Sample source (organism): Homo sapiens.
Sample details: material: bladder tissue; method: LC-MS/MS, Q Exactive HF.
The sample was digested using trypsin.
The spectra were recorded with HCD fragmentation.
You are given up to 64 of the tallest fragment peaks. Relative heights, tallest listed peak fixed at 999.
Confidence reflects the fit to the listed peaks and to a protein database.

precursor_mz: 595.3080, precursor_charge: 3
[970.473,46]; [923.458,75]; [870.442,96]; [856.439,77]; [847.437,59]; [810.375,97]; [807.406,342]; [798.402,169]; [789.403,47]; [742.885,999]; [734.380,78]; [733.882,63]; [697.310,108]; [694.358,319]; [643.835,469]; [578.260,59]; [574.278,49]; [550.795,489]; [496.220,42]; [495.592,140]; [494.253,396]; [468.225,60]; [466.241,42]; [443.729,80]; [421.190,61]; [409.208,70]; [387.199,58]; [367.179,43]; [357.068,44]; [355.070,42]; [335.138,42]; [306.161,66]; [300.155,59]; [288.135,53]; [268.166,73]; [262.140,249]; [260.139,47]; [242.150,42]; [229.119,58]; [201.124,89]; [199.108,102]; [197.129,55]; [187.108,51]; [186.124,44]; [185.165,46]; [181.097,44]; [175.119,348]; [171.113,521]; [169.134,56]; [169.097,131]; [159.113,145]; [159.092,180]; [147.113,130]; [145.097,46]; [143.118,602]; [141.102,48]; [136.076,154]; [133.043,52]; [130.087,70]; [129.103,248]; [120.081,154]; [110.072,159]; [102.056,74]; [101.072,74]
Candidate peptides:
1. AVEPTWLTASNARPDR, probability 99%
Mods: none
Elemental formula: C77H122N24O25
Intensity explained: 65%
From protein: DNA polymerase subunit gamma-1 (POLG, P54098)
Species: Homo sapiens
Measured neutral mass: 1782.902 Da
Residues whose order the peaks leave open: A1-V2, A9-R13, P14-D15
Fragment ions: 102.06 is imm E | 143.12 is a2 | 159.09 is imm W | 171.11 is b2 | 175.12 is y1 | 181.10 is internal-PT-18 | 199.11 is internal-PT | 201.12 is internal-VE-28 | 229.12 is internal-VE | 260.14 is internal-TW-28 | 288.14 is internal-TW | 300.16 is b3 | 387.20 is y3 | 443.73 is y8^2+ | 494.25 is y9^2+ | 495.59 is y13^3+ | 550.80 is y10^2+ | 643.84 is y11^2+ | 694.36 is y12^2+ | 733.88 is y13-18^2+ | 734.38 is y13-18^2+ 13C | 742.89 is y13^2+ | 798.40 is y14-18^2+ | 807.41 is y14^2+ | 970.47 is y9-17